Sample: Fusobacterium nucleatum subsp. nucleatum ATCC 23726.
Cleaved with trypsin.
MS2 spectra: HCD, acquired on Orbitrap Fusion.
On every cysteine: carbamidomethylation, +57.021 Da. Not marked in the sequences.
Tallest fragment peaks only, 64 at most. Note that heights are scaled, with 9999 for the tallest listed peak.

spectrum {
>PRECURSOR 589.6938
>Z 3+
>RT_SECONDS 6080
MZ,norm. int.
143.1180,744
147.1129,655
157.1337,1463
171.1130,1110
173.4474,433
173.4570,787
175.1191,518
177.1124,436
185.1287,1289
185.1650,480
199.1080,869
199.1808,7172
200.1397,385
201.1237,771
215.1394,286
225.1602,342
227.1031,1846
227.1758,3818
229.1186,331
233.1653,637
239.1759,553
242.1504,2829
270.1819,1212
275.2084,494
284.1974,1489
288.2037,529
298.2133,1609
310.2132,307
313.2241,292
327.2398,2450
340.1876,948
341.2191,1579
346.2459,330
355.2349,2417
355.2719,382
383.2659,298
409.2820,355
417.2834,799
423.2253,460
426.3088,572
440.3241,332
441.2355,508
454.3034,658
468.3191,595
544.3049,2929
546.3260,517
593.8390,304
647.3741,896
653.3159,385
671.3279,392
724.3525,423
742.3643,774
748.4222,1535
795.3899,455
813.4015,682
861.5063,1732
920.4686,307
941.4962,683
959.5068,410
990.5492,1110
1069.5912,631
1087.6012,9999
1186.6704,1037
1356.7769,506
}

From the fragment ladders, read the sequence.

The precursor at m/z 589.6938 with charge 3+ has a neutral mass of 1766.060 Da.

y series, read from the C-terminus, beginning at water plus a proton (19.018):
y1 147.1129: +128.0951 = K
y2 275.2084: +128.0955 = K
y3 346.2459: +71.0375 = A
y4 417.2834: +71.0375 = A
y5 546.3260: +129.0426 = E
y6 647.3741: +101.0481 = T
y7 748.4222: +101.0481 = T
y8 861.5063: +113.0841 = L/I
y9 990.5492: +129.0429 = E
y10 1087.6012: +97.0520 = P
y11 1186.6704: +99.0692 = V
y13 1356.7769: +170.1065 = tentatively A + V, or G + L/I, order unknown
Final y -> MH+: 410.29 = a gap (residues unknown)

b ions in order from the N-terminus, measured from a proton (1.007):
b2 227.1758: +226.1685 = a mass that would fit L/I + L/I
b3 298.2133: +71.0375 = A
b5 468.3191: +170.1058 = tentatively A + V, or G + L/I, order unknown

b 298.2133 plus y 1356.7769 differs from the neutral mass plus two protons by 113.08 = L/I
b 468.3191 plus y 1356.7769 differs from the neutral mass plus two protons by 57.02 = G
b 468.3191 plus y 1186.6704 differs from the neutral mass plus two protons by 113.08 = L/I

So far the sequence reads <226.1685>ALGLVPELTTEAAKK, with masses in place of the unread parts. L is written for L/I.

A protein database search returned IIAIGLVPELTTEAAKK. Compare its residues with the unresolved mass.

The gap of 226.1685 is II, calculated 226.168.
Total: 1766.055 Da calculated, 1766.060 Da from the precursor.

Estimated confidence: 99%
Peak labels: 1087.6012 (y10); 199.1808 (a2); 227.1758 (b2); 544.3049 (y10++); 242.1504 (int(AIG)); 355.2349 (int(IAIG)); 227.1031 (int(PE)); 861.5063 (y8); 298.2133 (b3); 748.4222 (y7); 284.1974 (int(IGL)); 157.1337 (int(IA-CO)); 185.1287 (int(IA)); 270.1819 (int(GLV)); 171.1130 (int(IG)); 990.5492 (y9); 1186.6704 (y11); 340.1876 (int(PEL)); 647.3741 (y6); 199.1080 (int(PE-CO)); 417.2834 (y4); 143.1180 (int(IG-CO)); 147.1129 (y1); 1069.5912 (y10-H2O); 468.3191 (b5); 546.3260 (y5); 441.2355 (int(PELT)); 1356.7769 (y13); 275.2084 (y2); 671.3279 (int(PELTTE)); 200.1397 (int(AK)); 440.3241 (a5); 346.2459 (y3); 310.2132 (int(LVP)); 593.8390 (y11++); 383.2659 (int(IGLV)); 215.1394 (int(LT))